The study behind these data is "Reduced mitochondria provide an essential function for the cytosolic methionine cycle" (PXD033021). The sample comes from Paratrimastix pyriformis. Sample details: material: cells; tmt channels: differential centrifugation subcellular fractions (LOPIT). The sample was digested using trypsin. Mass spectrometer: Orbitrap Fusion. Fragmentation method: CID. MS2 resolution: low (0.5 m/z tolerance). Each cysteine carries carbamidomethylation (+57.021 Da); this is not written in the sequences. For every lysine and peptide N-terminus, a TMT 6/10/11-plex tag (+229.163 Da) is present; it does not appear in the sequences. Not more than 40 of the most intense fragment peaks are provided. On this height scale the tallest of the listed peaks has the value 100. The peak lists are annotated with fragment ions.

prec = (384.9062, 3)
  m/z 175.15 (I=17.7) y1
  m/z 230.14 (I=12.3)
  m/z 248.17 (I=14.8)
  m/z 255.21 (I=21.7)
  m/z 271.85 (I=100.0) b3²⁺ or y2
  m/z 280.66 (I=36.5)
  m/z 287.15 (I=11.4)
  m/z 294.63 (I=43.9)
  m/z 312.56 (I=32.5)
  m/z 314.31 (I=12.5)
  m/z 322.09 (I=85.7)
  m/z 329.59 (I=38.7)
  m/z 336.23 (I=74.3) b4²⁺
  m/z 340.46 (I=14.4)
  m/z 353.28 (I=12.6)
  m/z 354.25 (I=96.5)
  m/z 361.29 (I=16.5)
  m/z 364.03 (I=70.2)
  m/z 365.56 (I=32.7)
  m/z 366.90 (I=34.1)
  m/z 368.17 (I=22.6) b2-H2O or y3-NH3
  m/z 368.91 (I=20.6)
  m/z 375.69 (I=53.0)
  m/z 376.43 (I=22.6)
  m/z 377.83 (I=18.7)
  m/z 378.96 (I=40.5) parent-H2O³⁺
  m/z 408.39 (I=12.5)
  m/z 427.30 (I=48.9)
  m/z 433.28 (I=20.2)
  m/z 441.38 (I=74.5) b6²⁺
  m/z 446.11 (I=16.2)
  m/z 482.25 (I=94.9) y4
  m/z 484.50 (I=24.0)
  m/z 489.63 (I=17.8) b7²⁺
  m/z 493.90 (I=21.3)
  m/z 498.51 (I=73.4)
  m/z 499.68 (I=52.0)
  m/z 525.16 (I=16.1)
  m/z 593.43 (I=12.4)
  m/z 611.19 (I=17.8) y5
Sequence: VGREPIPR
Probability: 95%
Runners-up: none in contention
Modified residues: only the fixed ones
Error: -0.9 ppm
Explained intensity: 32%
Bond coverage: 4 of 7
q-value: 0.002
Organism: Paratrimastix pyriformis